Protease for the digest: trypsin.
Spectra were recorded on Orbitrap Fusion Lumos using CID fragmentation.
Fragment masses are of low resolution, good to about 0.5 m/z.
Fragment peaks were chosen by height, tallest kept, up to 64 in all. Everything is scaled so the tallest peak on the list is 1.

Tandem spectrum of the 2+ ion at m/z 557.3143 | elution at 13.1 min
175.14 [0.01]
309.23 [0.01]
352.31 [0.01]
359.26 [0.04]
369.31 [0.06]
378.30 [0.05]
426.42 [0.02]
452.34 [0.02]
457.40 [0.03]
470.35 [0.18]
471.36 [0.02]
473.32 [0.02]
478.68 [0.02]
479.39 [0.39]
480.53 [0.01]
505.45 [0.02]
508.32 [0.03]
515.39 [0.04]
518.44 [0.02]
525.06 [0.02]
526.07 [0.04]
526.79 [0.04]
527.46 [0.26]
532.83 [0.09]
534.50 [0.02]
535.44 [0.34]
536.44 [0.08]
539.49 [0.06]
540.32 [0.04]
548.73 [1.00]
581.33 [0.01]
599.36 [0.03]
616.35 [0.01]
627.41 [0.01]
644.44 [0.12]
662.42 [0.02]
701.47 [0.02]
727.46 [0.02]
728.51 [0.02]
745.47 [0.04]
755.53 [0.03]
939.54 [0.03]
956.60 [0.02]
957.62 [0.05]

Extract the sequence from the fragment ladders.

The precursor is at m/z 557.3143, its charge is 2+, and its neutral mass is 1112.614 Da.

y series | from C-terminus | start H2O + H+ (19.018):
y1 175.14: +156.12 = R
y3 369.31: +194.17 = a mass that would fit G + H, or P + P
y4 470.35: +101.04 = T
y5 599.36: +129.01 = E
y6 755.53: +156.17 = R
Whole peptide (MH+) minus the last y ion: 358.09 = E with the terminal +229.16

Take a proton (1.007) as the start and read the b series from the N-terminus:
b1 359.26: +358.25 = E with the terminal +229.16
b2 515.39: +156.13 = R
b3 644.44: +129.05 = E
b4 745.47: +101.03 = T
b6 939.54: +194.07 = a mass that would fit G + H, or P + P
Gap from the last b ion to MH+ - H2O: 156.07 = R

Partial sequence: [TMT6plex]-ERET[194.07 Da]R.

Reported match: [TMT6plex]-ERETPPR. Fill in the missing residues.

The gap of 194.07 is PP, calculated 194.106.
Whole peptide: calculated 1112.614 Da, measured 1112.614.

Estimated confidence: 98%
Annotation: 175.14 -> y(1); 369.31 -> y(3); 470.35 -> y(4); 599.36 -> y(5); 755.53 -> y(6); 378.30 -> y(6)++; 359.26 -> b(1); 515.39 -> b(2); 644.44 -> b(3); 745.47 -> b(4); 939.54 -> b(6); 452.34 -> y(4)-H2O; 581.33 -> y(5)-H2O; 627.41 -> b(3)-NH3; 727.46 -> b(4)-H2O; 548.73 -> p-H2O++; 471.36 -> y(4) isotope